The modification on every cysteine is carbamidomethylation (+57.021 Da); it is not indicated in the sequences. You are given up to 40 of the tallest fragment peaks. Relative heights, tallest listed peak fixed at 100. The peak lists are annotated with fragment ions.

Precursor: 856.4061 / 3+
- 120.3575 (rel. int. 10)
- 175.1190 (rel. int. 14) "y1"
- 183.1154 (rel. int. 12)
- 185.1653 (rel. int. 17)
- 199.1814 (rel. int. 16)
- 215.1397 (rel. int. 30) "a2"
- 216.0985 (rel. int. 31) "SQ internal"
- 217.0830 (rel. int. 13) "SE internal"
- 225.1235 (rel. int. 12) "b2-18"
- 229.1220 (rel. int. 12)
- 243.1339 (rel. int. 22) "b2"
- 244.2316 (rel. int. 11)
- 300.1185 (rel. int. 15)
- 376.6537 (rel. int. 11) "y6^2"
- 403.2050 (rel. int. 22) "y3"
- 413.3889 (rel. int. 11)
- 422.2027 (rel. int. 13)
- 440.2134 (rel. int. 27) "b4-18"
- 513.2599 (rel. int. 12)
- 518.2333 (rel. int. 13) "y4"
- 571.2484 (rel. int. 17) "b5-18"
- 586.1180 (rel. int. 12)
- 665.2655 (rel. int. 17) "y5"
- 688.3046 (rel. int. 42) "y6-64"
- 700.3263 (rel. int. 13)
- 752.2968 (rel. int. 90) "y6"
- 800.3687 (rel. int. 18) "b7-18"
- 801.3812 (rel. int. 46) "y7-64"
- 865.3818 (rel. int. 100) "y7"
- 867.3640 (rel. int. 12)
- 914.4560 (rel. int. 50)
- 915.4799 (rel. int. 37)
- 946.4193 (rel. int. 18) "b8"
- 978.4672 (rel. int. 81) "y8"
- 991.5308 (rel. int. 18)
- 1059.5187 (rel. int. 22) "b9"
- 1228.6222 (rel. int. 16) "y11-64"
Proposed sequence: ELSQMQTQISETNVILSM(ox)DNNR - 90%
Modifications: oxidation on M18 | Molecular formula: C103H175N31O41S2 | Bond coverage: 10 of 21 | From protein: Keratin, type II cytoskeletal 1 (KRT1, P04264) | Organism: Homo sapiens | Observed mass: 2566.196 Da

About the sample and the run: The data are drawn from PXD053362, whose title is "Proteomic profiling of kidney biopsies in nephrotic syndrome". Organism(s): Homo sapiens. Kidney biopsies from children and adults with idiopathic nephrotic syndrome, classified as minimal change disease or focal segmental glomerulosclerosis across three age groups, were laser-microdissected into glomeruli and tubulointerstitium and analysed by label-free proteomics. The aim was to find proteomic patterns related to histological pattern and age. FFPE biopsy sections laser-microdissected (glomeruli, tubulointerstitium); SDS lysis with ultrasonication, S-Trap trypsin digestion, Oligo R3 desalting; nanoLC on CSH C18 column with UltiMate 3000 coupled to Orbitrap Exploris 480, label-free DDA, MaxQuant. Sample conditions: material: laser-microdissected kidney biopsy tissue (FFPE); clinical group: idiopathic nephrotic syndrome. For digestion, trypsin was used. Mass spectrometer: Orbitrap Exploris 480. Fragmentation method: HCD.